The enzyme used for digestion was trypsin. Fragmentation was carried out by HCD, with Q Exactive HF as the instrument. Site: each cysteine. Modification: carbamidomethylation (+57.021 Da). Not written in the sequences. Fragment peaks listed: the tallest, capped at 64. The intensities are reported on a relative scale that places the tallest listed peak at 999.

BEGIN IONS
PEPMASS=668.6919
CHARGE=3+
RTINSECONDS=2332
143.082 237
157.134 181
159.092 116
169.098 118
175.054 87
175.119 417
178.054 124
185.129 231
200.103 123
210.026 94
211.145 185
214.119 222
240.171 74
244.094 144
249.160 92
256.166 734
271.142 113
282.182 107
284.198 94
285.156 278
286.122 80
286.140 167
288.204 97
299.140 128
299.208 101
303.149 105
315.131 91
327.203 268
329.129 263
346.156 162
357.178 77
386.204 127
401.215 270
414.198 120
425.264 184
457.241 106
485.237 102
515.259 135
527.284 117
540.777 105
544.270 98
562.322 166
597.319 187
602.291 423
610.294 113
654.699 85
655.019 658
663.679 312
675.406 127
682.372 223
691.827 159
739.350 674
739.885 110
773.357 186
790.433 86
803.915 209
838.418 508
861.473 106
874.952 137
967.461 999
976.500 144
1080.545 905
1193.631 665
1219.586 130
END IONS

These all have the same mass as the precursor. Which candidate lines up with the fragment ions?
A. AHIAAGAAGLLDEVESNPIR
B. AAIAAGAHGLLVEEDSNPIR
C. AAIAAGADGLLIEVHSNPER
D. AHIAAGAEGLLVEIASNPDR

C. Tally of matched b and y ions: 2 for A, 8 for B, 18 for C and 1 for D.

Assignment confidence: confident
Identified fragments: {"b2": 143.082, "internal-AI-28": 157.134, "y1": 175.119, "internal-AI": 185.129, "internal-AAG": 200.103, "internal-GAD": 244.094, "b3": 256.166, "internal-AAGA": 271.142, "internal-GLL": 284.198, "internal-DGL": 286.140, "a4": 299.208, "internal-AGAD": 315.131, "b4": 327.203, "internal-ADGL": 357.178, "y3": 401.215, "y4": 515.259, "y9^2": 540.777, "y10^2": 597.319, "y5": 602.291, "y12^2": 682.372, "y6": 739.350, "y13^2": 739.885, "y15^2": 803.915, "y7": 838.418, "y17^2": 874.952, "y8": 967.461, "y9": 1080.545, "y10": 1193.631}